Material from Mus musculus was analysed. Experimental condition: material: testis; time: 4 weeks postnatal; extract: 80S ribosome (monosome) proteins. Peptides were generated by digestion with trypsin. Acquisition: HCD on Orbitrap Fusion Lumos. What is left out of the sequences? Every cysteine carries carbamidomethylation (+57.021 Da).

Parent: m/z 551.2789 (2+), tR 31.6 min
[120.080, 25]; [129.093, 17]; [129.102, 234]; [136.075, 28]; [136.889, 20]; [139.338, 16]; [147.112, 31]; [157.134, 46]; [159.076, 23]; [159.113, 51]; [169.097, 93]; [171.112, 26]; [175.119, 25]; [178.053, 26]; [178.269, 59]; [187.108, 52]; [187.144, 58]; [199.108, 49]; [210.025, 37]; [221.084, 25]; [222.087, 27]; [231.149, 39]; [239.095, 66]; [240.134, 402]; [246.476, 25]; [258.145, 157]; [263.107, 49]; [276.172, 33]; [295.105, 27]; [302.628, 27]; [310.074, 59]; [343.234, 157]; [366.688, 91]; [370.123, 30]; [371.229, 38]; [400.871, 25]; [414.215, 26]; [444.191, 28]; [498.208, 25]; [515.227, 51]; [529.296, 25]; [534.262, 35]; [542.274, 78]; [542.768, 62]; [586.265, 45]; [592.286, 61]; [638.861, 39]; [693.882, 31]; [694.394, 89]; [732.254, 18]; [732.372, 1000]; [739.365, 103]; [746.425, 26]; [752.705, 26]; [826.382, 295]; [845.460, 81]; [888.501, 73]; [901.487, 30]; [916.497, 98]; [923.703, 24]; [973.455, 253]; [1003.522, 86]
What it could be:
1. KFSFGTCVR - 99%
Mods: only the fixed ones | Monoisotopic mass: 1100.5437 Da | Precursor error: -0.4 ppm | Matched intensity: 19% | Cleavages seen: 5 of 8 | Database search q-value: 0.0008 | Taxon: Mus musculus | Residues the ladder does not order: G5-V8
Ion assignments:
y7: 826.382
y8: 973.455
y6: 739.365
precursor-H2O++: 542.274
precursor-NH3++: 542.768
y5: 592.286
b2: 276.172
immonium F: 120.080
y1: 175.119
Likely co-fragmented peptide: VSAIPTNMAAK, 2+, precursor 551.80. Ions: y1 147.112, b2 187.108, b3 258.145, b4 371.229, y7 732.372, y9 916.497, y10 1003.522